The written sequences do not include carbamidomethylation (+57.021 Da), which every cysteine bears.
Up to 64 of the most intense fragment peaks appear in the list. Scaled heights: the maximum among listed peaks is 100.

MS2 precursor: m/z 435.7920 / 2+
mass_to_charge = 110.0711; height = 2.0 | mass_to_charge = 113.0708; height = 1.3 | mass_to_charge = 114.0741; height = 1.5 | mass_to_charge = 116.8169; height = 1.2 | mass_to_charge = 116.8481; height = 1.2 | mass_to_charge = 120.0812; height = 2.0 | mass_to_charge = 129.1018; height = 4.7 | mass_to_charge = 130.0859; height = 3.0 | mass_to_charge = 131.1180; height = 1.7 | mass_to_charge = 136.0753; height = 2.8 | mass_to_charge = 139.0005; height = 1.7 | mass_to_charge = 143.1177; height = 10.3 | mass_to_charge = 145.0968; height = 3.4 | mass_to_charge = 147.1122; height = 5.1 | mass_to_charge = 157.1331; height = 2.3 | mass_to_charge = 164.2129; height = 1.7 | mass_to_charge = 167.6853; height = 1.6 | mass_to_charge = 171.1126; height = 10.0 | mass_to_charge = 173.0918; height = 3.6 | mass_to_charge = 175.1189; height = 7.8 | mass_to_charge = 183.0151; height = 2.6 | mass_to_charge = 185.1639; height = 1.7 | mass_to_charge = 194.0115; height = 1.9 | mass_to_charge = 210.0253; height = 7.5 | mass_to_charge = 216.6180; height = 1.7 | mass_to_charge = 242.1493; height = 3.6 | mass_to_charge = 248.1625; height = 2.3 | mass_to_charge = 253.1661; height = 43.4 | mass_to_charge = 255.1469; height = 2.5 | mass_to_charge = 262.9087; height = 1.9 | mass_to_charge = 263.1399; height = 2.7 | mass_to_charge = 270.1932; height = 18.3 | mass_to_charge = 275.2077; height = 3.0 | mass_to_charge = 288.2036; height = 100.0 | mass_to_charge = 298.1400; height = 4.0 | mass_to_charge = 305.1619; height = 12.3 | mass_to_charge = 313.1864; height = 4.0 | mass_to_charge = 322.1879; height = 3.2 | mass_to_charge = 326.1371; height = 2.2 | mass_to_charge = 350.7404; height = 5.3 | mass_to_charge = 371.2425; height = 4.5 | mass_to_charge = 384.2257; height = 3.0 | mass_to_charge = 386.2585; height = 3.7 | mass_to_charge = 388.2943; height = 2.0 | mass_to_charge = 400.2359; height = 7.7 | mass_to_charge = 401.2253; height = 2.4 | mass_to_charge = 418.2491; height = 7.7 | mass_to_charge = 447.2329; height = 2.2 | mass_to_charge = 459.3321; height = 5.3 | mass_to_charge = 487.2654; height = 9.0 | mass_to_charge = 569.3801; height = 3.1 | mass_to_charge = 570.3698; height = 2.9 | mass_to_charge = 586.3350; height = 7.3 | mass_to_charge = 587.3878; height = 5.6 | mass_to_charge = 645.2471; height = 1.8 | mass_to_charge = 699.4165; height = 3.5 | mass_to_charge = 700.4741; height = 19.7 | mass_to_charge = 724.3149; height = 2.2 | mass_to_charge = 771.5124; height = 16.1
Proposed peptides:
#1 VALQALKK (99%)
Modifications: none | Molecular formula: C40H75N11O10 | Calculated mass: 869.5698 Da | Precursor mass error: -0.4 ppm | Explained intensity: 26% | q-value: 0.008 | Protein match: Charged multivesicular body protein 4 (shrb, Q8T0Q4) | Taxon: Drosophila melanogaster | Order not shown by the fragments: none
Ion assignments:
mass_to_charge = 110.0711; height = 2.0; annotation = none | mass_to_charge = 113.0708; height = 1.3; annotation = none | mass_to_charge = 114.0741; height = 1.5; annotation = none | mass_to_charge = 116.8169; height = 1.2; annotation = none | mass_to_charge = 116.8481; height = 1.2; annotation = none | mass_to_charge = 120.0812; height = 2.0; annotation = none | mass_to_charge = 129.1018; height = 4.7; annotation = y1-H2O | mass_to_charge = 130.0859; height = 3.0; annotation = y1-NH3 | mass_to_charge = 131.1180; height = 1.7; annotation = none | mass_to_charge = 136.0753; height = 2.8; annotation = none | mass_to_charge = 139.0005; height = 1.7; annotation = none | mass_to_charge = 143.1177; height = 10.3; annotation = a2 | mass_to_charge = 145.0968; height = 3.4; annotation = none | mass_to_charge = 147.1122; height = 5.1; annotation = y1 | mass_to_charge = 157.1331; height = 2.3; annotation = none | mass_to_charge = 164.2129; height = 1.7; annotation = none | mass_to_charge = 167.6853; height = 1.6; annotation = none | mass_to_charge = 171.1126; height = 10.0; annotation = b2 | mass_to_charge = 173.0918; height = 3.6; annotation = none | mass_to_charge = 175.1189; height = 7.8; annotation = none | mass_to_charge = 183.0151; height = 2.6; annotation = none | mass_to_charge = 185.1639; height = 1.7; annotation = none | mass_to_charge = 194.0115; height = 1.9; annotation = none | mass_to_charge = 210.0253; height = 7.5; annotation = none | mass_to_charge = 216.6180; height = 1.7; annotation = none | mass_to_charge = 242.1493; height = 3.6; annotation = none | mass_to_charge = 248.1625; height = 2.3; annotation = none | mass_to_charge = 253.1661; height = 43.4; annotation = none | mass_to_charge = 255.1469; height = 2.5; annotation = none | mass_to_charge = 262.9087; height = 1.9; annotation = none | mass_to_charge = 263.1399; height = 2.7; annotation = none | mass_to_charge = 270.1932; height = 18.3; annotation = none | mass_to_charge = 275.2077; height = 3.0; annotation = y2 | mass_to_charge = 288.2036; height = 100.0; annotation = none | mass_to_charge = 298.1400; height = 4.0; annotation = none | mass_to_charge = 305.1619; height = 12.3; annotation = none | mass_to_charge = 313.1864; height = 4.0; annotation = int ALQ | mass_to_charge = 322.1879; height = 3.2; annotation = none | mass_to_charge = 326.1371; height = 2.2; annotation = none | mass_to_charge = 350.7404; height = 5.3; annotation = y6++ | mass_to_charge = 371.2425; height = 4.5; annotation = none | mass_to_charge = 384.2257; height = 3.0; annotation = int ALQA | mass_to_charge = 386.2585; height = 3.7; annotation = y7++ | mass_to_charge = 388.2943; height = 2.0; annotation = y3 | mass_to_charge = 400.2359; height = 7.7; annotation = none | mass_to_charge = 401.2253; height = 2.4; annotation = none | mass_to_charge = 418.2491; height = 7.7; annotation = none | mass_to_charge = 447.2329; height = 2.2; annotation = none | mass_to_charge = 459.3321; height = 5.3; annotation = y4 | mass_to_charge = 487.2654; height = 9.0; annotation = none | mass_to_charge = 569.3801; height = 3.1; annotation = none | mass_to_charge = 570.3698; height = 2.9; annotation = y5-NH3 | mass_to_charge = 586.3350; height = 7.3; annotation = none | mass_to_charge = 587.3878; height = 5.6; annotation = y5 | mass_to_charge = 645.2471; height = 1.8; annotation = none | mass_to_charge = 699.4165; height = 3.5; annotation = none | mass_to_charge = 700.4741; height = 19.7; annotation = y6 | mass_to_charge = 724.3149; height = 2.2; annotation = none | mass_to_charge = 771.5124; height = 16.1; annotation = y7

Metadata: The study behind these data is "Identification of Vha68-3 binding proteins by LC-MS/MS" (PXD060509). The sample was sourced from Drosophila melanogaster. Experimental condition: strain: S2 cell line; material: cells; extract: anti-HA immunoprecipitate, in-gel digest. For digestion, trypsin was used. These spectra were measured on Orbitrap Fusion Lumos. Multiply charged fragments may be listed at their singly charged m/z, since the data were charge-deconvoluted.